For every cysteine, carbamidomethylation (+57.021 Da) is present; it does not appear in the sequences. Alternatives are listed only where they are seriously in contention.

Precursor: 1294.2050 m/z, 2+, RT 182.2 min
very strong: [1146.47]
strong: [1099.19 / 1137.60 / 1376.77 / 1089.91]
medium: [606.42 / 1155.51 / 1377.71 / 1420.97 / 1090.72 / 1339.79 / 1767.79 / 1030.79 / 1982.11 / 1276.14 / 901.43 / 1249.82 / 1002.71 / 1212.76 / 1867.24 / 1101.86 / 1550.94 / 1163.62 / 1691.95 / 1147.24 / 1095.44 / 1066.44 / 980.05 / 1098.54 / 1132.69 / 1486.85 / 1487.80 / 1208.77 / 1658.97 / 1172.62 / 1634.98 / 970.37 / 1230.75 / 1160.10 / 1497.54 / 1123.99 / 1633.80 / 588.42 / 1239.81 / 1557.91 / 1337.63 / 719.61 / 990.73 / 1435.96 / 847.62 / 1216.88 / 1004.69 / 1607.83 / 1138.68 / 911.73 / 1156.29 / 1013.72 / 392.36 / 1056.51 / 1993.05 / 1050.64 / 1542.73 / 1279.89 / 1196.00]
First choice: GFGLSPTVGLTAFKPFFVDLTLPY
Estimated probability: 90%
Formula: C128H187N25O32
Calculated mass: 2586.3774 Da
Precursor mass error: +7.0 ppm
Share of listed intensity explained: 37%
Backbone bonds with an ion: 9 of 23
Protein match: Alpha-2-macroglobulin-like protein 1 (A2ML1, A8K2U0)
Location: 775-798
Species: Homo sapiens
Specificity: one end was not made by the enzyme
Order not fixed by the main ion series: G1-G3, L4-L10, P15-V18, L20-T21, L22-Y24
Peaks accounted for: 392.36 is y3, 588.42 is y5-H2O, 606.42 is y5, 911.73 is b10-H2O, 1002.71 is a11, 1030.79 is b11, 1089.91 is b21-H2O^2, 1146.47 is b22-H2O^2, 1163.62 is y21^2, 1230.75 is b13-H2O, 1339.79 is y11, 1376.77 is b14, 1377.71 is b14 13C, 1486.85 is y12, 1487.80 is y12 13C, 1557.91 is y13, 1658.97 is y14, 1867.24 is b18, 1982.11 is b19

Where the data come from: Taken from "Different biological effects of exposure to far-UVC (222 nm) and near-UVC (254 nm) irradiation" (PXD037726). Biological source: Homo sapiens. Conditions of this sample: strain: reconstructed human skin (full-thickness, in vitro); material: epidermis; treatment: unirradiated control; time: 0 hour. The protein sample was treated with trypsin for digestion. Instrument: LTQ Orbitrap Velos (fragmentation by CID). Low-resolution MS/MS; allow 0.5 m/z on fragment masses.